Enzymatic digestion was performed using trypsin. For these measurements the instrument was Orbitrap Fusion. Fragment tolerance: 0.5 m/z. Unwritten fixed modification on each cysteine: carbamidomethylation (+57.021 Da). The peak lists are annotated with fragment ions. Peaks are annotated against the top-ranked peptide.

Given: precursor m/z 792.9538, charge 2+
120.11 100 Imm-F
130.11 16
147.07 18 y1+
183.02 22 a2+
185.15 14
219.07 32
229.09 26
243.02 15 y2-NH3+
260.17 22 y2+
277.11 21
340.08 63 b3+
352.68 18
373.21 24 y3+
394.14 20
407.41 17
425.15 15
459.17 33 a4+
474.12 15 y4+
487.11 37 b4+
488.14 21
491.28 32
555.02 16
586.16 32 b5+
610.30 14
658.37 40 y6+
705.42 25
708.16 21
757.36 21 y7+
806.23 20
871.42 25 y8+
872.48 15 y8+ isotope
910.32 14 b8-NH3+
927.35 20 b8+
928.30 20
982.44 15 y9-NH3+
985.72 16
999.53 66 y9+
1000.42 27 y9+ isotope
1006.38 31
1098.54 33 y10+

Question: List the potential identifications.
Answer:
  [Gln->pyro-Glu]-QVEFVQNVIATILK (high, 99%)